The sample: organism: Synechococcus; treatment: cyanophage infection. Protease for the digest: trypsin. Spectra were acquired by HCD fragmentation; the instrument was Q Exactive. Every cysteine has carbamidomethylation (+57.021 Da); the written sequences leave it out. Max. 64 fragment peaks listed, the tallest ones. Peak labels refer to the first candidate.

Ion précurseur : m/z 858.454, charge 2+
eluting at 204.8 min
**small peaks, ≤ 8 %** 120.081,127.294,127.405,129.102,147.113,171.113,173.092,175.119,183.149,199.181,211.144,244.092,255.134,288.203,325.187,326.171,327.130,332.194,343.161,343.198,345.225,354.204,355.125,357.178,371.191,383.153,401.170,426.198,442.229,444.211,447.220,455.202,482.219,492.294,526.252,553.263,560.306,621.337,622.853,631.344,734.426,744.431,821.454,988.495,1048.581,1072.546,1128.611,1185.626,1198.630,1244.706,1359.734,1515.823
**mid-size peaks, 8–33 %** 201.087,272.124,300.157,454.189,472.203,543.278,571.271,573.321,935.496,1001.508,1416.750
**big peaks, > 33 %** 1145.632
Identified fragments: 120.081 is Imm-F | 173.092 is a2 | 175.119 is y1 | 183.149 is int. PL-28 | 201.087 is b2 | 211.144 is int. PL | 272.124 is int. VGD | 288.203 is y2 | 300.157 is b3 | 325.187 is int. PLN | 357.178 is b4 | 371.191 is int. VGDV | 401.170 is int. EVGD | 444.211 is a5 | 454.189 is b5-18 | 472.203 is b5 | 492.294 is y4 | 543.278 is a6 | 553.263 is b6-18 | 571.271 is b6 | 573.321 is y10^2+ | 621.337 is y5 | 622.853 is y11^2+ | 734.426 is y6 | 821.454 is y7 | 935.496 is y8 | 1048.581 is y9 | 1128.611 is y10-17 | 1145.632 is y10 | 1244.706 is y11 | 1359.734 is y12 | 1416.750 is y13 | 1515.823 is y14
Interpretation: AEVGDVPLNSLEGFIR [almost certain]
Molecular formula: C76H122N20O25
Share of listed intensity explained: 74%
Bonds covered: 13 of 15
Observed mass: 1714.893 Da